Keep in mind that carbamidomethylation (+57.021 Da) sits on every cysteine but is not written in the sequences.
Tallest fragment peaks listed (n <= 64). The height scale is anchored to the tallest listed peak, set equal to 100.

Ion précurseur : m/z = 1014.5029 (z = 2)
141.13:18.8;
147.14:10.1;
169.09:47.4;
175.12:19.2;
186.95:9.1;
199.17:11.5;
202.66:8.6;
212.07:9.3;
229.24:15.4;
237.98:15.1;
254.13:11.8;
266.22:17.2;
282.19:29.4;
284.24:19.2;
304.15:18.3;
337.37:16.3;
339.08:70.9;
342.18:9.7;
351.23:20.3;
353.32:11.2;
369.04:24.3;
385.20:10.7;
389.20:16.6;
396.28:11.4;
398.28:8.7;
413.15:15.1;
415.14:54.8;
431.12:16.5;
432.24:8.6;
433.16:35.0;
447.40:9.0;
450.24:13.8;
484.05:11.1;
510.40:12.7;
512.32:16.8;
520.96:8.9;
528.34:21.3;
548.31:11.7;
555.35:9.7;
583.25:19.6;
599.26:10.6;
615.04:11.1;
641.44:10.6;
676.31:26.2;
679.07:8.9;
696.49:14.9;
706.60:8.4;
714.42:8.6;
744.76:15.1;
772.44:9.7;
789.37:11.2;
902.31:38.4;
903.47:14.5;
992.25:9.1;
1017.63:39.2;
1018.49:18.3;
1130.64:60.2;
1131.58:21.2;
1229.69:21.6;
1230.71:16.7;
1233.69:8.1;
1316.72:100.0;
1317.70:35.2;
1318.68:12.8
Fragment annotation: y1 175.12, b3-H2O 266.22, b3 284.24, y2 304.15, b4-H2O 413.15, y3-H2O 415.14, b4 431.12, y3 433.16, b5 528.34, y4 548.31, b6 599.26, y5 676.31, y6-NH3 772.44, y6 789.37, y7 902.31, y7 isotope 903.47, y8 1017.63, y8 isotope 1018.49, y9 1130.64, y9 isotope 1131.58, y10 1229.69, y10 isotope 1230.71, y11 1316.72, y11 isotope 1317.70
Proposed peptides:
- (-17.03)-QTAM(+15.99)PAISVLDLLQDEER [0.99]
PTMs: cyclisation to pyroglutamate on the N-terminus and oxidation on M4 | Theoretical neutral mass: 2026.9881 Da | Explained intensity: 52% | Bond coverage: 15 of 17 | From protein: Afadin (rCG_29130, A6KS85) | Protein positions: 1511-1528 | Organism: Rattus norvegicus

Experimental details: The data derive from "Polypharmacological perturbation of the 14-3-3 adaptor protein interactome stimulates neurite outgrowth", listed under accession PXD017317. The sample analysed here came from Rattus norvegicus. Experimental condition: material: cortical neuron lysate; time: 7 days in vitro; extract: GST-14-3-3 epsilon pull-down. The digest was prepared with trypsin. Measurements were performed with Orbitrap Fusion as the instrument. Fragment masses are of low resolution, good to about 0.5 m/z.